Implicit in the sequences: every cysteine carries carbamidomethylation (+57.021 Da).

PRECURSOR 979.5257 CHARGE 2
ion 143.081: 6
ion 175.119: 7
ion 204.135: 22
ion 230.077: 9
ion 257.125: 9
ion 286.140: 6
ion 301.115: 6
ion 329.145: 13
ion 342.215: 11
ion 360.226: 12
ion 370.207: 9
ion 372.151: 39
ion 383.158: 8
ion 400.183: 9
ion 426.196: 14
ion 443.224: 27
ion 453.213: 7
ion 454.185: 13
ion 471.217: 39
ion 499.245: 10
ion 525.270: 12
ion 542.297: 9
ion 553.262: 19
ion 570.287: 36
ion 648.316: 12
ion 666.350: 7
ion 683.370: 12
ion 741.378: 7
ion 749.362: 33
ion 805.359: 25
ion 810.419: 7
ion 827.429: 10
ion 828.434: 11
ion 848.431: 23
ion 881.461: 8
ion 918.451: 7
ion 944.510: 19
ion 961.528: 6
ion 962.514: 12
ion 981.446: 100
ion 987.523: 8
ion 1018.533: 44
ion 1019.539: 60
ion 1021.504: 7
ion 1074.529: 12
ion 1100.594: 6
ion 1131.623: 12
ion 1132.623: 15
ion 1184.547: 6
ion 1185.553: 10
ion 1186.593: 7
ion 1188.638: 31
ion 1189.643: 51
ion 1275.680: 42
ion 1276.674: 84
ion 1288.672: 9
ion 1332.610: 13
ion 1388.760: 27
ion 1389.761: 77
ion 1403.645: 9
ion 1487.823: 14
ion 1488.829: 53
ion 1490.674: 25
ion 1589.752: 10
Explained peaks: 204.135 = y2, 360.226 = y4, 648.316 = y6, 749.362 = y7, 848.431 = y8, 961.528 = y9, 1018.533 = y10, 1131.623 = y11, 1188.638 = y12, 1275.680 = y13, 1388.760 = y14, 1487.823 = y15, 143.081 = b2, 257.125 = b3, 372.151 = b4, 471.217 = b5, 570.287 = b6, 683.370 = b7, 827.429 = b9, 342.215 = y4-H2O, 453.213 = b5-H2O, 553.262 = b6-NH3, 666.350 = b7-NH3, 443.224 = a5, 542.297 = a6, 301.115 = int AND, 329.145 = int NDV, 400.183 = int ANDV, 1132.623 = y11+i
Proposed peptide: AANDVVISGIGIVTCQGVGK (65%) / AANDVVISGIGLVTCQGVGK (30%)
These differ only by I and L, which have the same mass.

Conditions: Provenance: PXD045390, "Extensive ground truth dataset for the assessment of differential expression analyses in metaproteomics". The proteins underwent trypsin digestion. Note that the data were acquired on Orbitrap Exploris 480 with HCD fragmentation.